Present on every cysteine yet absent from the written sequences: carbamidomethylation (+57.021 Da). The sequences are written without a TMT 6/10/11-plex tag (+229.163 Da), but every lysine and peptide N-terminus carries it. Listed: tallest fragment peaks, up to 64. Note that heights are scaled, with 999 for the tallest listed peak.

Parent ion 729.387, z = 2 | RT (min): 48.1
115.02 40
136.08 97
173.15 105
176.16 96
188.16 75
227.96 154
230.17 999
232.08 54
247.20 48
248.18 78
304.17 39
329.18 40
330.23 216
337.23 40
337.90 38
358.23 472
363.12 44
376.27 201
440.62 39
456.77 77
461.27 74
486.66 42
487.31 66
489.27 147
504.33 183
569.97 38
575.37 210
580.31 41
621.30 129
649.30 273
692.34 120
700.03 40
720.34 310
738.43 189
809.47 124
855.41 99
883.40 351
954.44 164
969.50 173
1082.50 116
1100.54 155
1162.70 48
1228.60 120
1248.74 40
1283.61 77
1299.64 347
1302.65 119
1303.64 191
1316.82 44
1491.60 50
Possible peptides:
#1 QMCAYAQK, probability 99%
Mods: only the fixed ones | Calculated monoisotopic mass: 1456.7572 Da | Bond coverage: 7 of 7 | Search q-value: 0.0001 | Protein match: Triosephosphate isomerase (Tpi, P29613) | Species: Drosophila melanogaster | Measured neutral mass: 1456.759 Da
Marked peaks: 376.27 = y1; 504.33 = y2; 575.37 = y3; 738.43 = y4; 809.47 = y5; 969.50 = y6; 1100.54 = y7; 358.23 = b1; 489.27 = b2; 649.30 = b3; 720.34 = b4; 883.40 = b5; 954.44 = b6; 1082.50 = b7; 487.31 = y2-NH3; 330.23 = a1; 461.27 = a2; 621.30 = a3; 692.34 = a4; 855.41 = a5; 232.08 = int(CA); 363.12 = int(MCA); 136.08 = Imm-Y; 230.17 = cleaved tag

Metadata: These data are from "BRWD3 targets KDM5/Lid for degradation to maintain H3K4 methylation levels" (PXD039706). The sample was obtained from Drosophila melanogaster. Sample details: material: embryos; time: 18-24 h after egg laying; extract: anti-HA immunoprecipitation; mixed conditions: BRWD3-HA IP and Oregon-R control IP, 3 replicates each. Enzymatic digestion was performed using trypsin. Instrument: Orbitrap Fusion; fragmentation: HCD.